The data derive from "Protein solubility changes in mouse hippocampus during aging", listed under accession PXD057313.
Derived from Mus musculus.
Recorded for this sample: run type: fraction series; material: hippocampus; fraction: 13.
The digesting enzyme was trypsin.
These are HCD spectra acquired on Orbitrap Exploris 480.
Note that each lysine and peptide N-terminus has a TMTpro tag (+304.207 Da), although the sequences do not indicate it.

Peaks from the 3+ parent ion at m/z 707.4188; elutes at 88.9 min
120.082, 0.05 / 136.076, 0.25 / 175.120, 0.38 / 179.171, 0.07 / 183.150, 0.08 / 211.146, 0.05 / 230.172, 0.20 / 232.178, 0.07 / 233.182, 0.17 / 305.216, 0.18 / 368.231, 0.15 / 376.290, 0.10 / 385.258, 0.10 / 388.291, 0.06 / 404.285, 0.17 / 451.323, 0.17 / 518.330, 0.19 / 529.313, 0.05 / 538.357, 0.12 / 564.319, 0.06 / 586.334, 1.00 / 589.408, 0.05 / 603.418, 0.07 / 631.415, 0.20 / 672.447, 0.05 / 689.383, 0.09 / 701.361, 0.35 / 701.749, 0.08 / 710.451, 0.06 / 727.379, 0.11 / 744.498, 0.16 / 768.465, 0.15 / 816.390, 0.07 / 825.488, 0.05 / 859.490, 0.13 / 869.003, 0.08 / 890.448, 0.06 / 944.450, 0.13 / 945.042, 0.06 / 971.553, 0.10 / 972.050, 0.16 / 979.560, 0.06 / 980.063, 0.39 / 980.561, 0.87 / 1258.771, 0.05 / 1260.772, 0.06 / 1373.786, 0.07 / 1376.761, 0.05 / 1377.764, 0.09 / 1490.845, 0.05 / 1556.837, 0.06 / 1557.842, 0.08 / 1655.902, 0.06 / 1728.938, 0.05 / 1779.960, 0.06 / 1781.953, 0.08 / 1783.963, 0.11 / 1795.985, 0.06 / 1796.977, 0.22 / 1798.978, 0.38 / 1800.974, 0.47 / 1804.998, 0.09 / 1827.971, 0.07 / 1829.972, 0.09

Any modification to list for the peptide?
No, none.

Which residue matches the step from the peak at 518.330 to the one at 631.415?
Measured gap 113.085 versus residue mass 113.084: a match to leucine or isoleucine (L/I).

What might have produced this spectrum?
VNLIKQDDGGSPIR
Reliability: 99%
Lower-ranked matches: n/a

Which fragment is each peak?
| m/z | ion |
|---|---|
| 586.33 | y6 |
| 175.12 | y1 |
| 701.36 | y7 |
| 631.42 | b3 |
| 518.33 | b2 |
| 305.22 | tag ion |
| 404.29 | b1 |
| 744.50 | b4 |
| 368.23 | y3-NH3 |
| 859.49 | b11-H2O++ |
| 944.45 | y9 |
| 385.26 | y3 |
| 376.29 | a1 |
| 1377.76 | y10 iso1 |
| 701.75 | parent-NH3+++ |
| 603.42 | a3 |
| 816.39 | y8 |
| 710.45 | b7++ |
| 1376.76 | y10 |
| 529.31 | y5 |